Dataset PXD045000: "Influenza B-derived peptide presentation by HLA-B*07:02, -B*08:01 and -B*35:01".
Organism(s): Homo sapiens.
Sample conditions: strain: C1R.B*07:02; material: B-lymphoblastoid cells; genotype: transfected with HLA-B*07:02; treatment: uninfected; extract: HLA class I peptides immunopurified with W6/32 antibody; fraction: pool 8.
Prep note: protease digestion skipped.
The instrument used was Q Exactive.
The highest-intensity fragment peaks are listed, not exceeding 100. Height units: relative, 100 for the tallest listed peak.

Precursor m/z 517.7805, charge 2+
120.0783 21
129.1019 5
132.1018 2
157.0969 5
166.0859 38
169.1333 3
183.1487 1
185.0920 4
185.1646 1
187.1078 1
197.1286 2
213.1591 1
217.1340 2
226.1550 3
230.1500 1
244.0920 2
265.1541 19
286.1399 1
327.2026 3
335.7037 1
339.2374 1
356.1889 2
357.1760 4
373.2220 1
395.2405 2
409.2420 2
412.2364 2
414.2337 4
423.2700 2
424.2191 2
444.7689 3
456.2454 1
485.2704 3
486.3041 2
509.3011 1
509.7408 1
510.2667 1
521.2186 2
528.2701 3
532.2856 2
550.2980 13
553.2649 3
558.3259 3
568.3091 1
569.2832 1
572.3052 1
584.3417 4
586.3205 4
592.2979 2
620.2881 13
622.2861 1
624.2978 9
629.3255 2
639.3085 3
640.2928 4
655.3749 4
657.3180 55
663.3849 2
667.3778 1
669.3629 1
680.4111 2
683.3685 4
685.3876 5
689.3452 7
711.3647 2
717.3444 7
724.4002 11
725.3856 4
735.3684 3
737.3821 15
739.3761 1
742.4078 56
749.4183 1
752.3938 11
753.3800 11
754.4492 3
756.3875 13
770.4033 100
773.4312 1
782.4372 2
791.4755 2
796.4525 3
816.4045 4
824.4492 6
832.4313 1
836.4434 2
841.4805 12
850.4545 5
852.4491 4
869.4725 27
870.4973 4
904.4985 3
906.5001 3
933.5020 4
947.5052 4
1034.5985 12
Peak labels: y1 166.0859 | y2 265.1541 | y6 749.4183 | b2 185.0920 | b3 286.1399 | b4 414.2337 | b5 528.2701 | b6 657.3180 | b7 770.4033 | b8 869.4725 | b5-H2O 510.2667 | b6-H2O 639.3085 | b6-NH3 640.2928 | b7-H2O 752.3938 | b7-NH3 753.3800 | b8-NH3 852.4491 | a2 157.0969 | a6 629.3255 | a7 742.4078 | a8 841.4805 | internal IV-CO 185.1646 | internal IV 213.1591 | internal TK 230.1500 | internal NE 244.0920 | internal PTK 327.2026 | internal NEI 357.1760 | internal NEIV 456.2454 | internal KNEI 485.2704 | internal PTKNEI 683.3685 | immonium F 120.0783
Best hit: SPTKNEIVF
How sure: secure
Elemental formula: C47H75N11O15 | Theoretical neutral mass: 1033.5444 Da | Mass error: +2.0 ppm | Explained intensity: 63% | Cleavages seen: 7 of 8 | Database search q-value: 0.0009 | Protein: Endothelin-converting enzyme 1 (ECE1, P42892) | Residues: 570-578 | Precursor neutral mass: 1033.546 Da | Order taken from the database: S1-P2
Likely also present: FPKIPPHSL [z=2] - y1 132.1018 | y3 356.1889 | b3 373.2220 | b4 486.3041 | y5 550.2980 | y6 663.3849 | b6 680.4111 | y7 791.4755 | b8 904.4985